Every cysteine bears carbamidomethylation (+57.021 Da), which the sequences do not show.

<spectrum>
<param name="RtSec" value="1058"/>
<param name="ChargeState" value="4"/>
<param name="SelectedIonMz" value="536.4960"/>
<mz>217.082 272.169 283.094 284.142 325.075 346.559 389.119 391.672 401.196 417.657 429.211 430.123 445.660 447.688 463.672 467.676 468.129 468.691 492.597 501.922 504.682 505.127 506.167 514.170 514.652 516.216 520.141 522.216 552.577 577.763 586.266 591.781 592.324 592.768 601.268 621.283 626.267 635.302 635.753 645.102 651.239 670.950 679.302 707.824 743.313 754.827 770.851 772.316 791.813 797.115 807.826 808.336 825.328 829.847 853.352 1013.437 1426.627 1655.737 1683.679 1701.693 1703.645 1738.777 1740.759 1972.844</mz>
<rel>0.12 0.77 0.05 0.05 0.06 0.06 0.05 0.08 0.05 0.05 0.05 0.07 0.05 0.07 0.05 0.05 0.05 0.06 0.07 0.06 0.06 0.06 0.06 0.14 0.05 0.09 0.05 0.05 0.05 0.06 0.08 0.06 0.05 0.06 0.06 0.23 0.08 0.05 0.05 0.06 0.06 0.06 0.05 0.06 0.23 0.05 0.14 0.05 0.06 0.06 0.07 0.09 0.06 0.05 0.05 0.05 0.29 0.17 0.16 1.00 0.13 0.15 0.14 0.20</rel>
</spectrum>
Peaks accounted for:
  272.169 y2
  621.283 y9²⁺
  770.851 y12²⁺
  1655.737 y13
  552.577 y13³⁺
  1972.844 y16
  586.266 b15³⁺
  1738.777 b15-H2O
  514.170 THCD internal
Best match: AVSETDLADRYHTHCDPR 90%
Theoretical neutral mass: 2141.9549 Da
Intensity explained: 28%
Bonds covered: 6 of 17
Protein: Phospho-2-dehydro-3-deoxyheptonate aldolase (CCNA_02385, A0A0H3CBY3)
Position in protein: 412-429
Species: Caulobacter vibrioides
Measured neutral mass: 2141.955 Da
Order not fixed by the main ion series: A1-V2, S3-T5, L7-D9, R10-C15, P17-R18

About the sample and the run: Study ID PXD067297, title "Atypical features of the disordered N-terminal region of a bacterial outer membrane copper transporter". Organism of origin: Caulobacter vibrioides NA1000. Peptides were produced with trypsin as the protease. These spectra were measured on timsTOF Pro.